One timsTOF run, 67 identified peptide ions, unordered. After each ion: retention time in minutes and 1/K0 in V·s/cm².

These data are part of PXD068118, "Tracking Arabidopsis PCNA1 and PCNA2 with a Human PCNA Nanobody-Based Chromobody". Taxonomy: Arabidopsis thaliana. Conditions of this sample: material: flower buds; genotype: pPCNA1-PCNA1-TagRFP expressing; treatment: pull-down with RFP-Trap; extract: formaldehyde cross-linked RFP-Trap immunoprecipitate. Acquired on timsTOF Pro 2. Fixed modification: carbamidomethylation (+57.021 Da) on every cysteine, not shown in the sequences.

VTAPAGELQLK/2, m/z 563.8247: 31.6 min, 1/K0 0.883
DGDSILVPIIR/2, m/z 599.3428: 65.7 min, 1/K0 0.898
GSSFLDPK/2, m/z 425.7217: 24.9 min, 1/K0 0.785
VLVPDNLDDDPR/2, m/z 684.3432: 35.9 min, 1/K0 0.994
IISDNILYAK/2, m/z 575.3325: 41.2 min, 1/K0 0.922
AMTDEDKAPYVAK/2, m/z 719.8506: 15.6 min, 1/K0 1.005
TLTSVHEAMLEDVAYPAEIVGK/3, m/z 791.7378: 65.2 min, 1/K0 0.963
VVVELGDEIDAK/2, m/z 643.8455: 41.2 min, 1/K0 0.964
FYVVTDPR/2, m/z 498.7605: 30.1 min, 1/K0 0.857
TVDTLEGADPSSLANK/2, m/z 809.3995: 31.1 min, 1/K0 1.041
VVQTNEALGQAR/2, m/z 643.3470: 15.7 min, 1/K0 0.929
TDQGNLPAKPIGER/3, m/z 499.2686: 16.1 min, 1/K0 0.784
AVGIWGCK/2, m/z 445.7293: 29.7 min, 1/K0 0.798
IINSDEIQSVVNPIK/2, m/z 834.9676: 53.8 min, 1/K0 1.079
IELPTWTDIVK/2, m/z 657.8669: 71.2 min, 1/K0 0.969
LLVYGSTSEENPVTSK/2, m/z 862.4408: 35.4 min, 1/K0 1.084
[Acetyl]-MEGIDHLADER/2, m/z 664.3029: 44.2 min, 1/K0 0.958
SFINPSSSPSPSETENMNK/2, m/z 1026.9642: 29.9 min, 1/K0 1.147
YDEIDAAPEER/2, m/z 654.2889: 18.0 min, 1/K0 0.938
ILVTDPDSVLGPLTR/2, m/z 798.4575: 68.0 min, 1/K0 1.063
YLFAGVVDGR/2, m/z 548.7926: 48.4 min, 1/K0 0.871
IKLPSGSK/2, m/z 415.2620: 14.8 min, 1/K0 0.765
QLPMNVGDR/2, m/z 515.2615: 24.4 min, 1/K0 0.851
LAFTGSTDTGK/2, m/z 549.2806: 20.2 min, 1/K0 0.869
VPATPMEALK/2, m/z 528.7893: 34.6 min, 1/K0 0.851
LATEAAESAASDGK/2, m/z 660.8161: 13.5 min, 1/K0 0.934
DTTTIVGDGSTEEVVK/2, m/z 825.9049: 29.6 min, 1/K0 1.050
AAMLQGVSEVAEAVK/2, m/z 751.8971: 56.5 min, 1/K0 1.050
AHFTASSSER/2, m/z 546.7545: 11.3 min, 1/K0 0.850
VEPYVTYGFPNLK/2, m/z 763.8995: 59.0 min, 1/K0 1.033
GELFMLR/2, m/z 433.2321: 50.7 min, 1/K0 0.801
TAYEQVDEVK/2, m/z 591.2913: 16.5 min, 1/K0 0.889
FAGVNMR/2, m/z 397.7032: 22.1 min, 1/K0 0.772
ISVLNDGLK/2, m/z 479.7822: 34.1 min, 1/K0 0.817
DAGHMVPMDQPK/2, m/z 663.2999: 18.8 min, 1/K0 0.939
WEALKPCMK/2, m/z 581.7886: 25.7 min, 1/K0 0.928
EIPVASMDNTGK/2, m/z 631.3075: 24.5 min, 1/K0 0.922
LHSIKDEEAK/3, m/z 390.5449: 12.1 min, 1/K0 0.775
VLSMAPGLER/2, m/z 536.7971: 35.1 min, 1/K0 0.857
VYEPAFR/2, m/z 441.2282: 23.7 min, 1/K0 0.806
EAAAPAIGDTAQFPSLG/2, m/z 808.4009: 61.2 min, 1/K0 1.078
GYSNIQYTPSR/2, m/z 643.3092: 18.9 min, 1/K0 0.913
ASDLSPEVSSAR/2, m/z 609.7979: 16.8 min, 1/K0 0.913
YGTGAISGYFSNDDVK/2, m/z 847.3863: 43.5 min, 1/K0 1.070
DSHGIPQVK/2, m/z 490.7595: 14.9 min, 1/K0 0.797
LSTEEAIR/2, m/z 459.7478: 15.9 min, 1/K0 0.807
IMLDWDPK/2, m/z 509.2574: 49.8 min, 1/K0 0.857
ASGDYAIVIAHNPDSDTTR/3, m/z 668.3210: 30.9 min, 1/K0 0.879
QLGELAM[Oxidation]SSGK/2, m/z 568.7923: 17.6 min, 1/K0 0.882
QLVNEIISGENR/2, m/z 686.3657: 39.6 min, 1/K0 0.955
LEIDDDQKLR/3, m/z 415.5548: 20.3 min, 1/K0 0.771
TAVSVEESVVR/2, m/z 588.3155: 25.4 min, 1/K0 0.871
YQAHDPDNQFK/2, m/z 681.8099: 13.0 min, 1/K0 0.945
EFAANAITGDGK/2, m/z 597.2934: 24.7 min, 1/K0 0.888
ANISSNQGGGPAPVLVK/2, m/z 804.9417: 29.5 min, 1/K0 1.054
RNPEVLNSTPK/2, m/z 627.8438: 14.1 min, 1/K0 0.968
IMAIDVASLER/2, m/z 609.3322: 55.4 min, 1/K0 0.904
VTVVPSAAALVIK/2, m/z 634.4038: 59.9 min, 1/K0 0.940
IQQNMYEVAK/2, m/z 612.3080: 20.1 min, 1/K0 0.957
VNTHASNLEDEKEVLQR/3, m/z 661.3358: 19.7 min, 1/K0 0.913
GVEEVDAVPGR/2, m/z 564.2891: 19.8 min, 1/K0 0.856
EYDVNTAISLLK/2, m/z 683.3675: 62.8 min, 1/K0 0.971
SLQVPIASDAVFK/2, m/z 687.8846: 59.8 min, 1/K0 0.980
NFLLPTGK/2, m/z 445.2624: 41.9 min, 1/K0 0.790
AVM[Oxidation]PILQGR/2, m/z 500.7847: 23.1 min, 1/K0 0.830
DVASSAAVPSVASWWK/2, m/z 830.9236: 66.5 min, 1/K0 1.045
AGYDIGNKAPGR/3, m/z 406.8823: 13.9 min, 1/K0 0.758